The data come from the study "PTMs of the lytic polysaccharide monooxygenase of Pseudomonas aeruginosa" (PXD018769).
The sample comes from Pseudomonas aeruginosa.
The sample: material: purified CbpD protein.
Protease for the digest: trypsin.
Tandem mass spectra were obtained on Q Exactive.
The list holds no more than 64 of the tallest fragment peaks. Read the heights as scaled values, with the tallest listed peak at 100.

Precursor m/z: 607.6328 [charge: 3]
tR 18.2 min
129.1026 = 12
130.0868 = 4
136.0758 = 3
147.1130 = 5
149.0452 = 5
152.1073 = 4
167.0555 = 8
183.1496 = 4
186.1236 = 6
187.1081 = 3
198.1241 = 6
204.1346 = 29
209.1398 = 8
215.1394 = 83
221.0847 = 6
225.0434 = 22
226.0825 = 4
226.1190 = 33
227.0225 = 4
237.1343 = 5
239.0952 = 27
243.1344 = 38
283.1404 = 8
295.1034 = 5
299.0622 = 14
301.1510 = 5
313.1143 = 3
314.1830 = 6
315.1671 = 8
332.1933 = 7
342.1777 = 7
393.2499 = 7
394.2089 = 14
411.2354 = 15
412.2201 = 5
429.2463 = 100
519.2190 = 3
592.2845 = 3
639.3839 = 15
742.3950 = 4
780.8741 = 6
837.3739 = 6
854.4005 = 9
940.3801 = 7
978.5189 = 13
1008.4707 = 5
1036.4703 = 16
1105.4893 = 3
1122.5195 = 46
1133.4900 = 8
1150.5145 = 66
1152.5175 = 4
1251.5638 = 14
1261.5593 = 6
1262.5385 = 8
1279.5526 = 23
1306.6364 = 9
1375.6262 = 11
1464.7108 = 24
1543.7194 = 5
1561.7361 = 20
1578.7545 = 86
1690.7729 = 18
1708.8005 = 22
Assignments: y1 +K = 147.1130, y2 +G = 204.1346, y3 +Q = 332.1933, y4 +P = 429.2463, y6 +PL = 639.3839, y7 +C = 742.3950, y11 = 1306.6364, y13 +GT = 1464.7108, y14 +N = 1578.7545, y15 2+ +E = 854.4005, b2 +LE = 243.1344, b11 = 1279.5526, y1-H2O = 129.1026, y1-NH3 = 130.0868, y2-H2O = 186.1236, y2-NH3 = 187.1081, y3-H2O = 314.1830, y3-NH3 = 315.1671, y4-H2O = 411.2354, y4-NH3 = 412.2201, y14-NH3 = 1561.7361, y14-H2O 2+ = 780.8741, y15-NH3 = 1690.7729, b11-NH3 = 1262.5385, b12-NH3 = 1375.6262, a2 = 215.1394, a11 = 1251.5638, int(PQ-CO) = 198.1241, int(PQ) = 226.1190, int(PQG) = 283.1404, imm. Y = 136.0758
Best hit: LENGTYRMNCPLPQGK (0.99)
Modifications: none | Theoretical neutral mass: 1819.8709 Da | Error: +3.1 ppm | Share of listed intensity explained: 63% | Taxon: Pseudomonas aeruginosa | Neutral mass: 1819.877 Da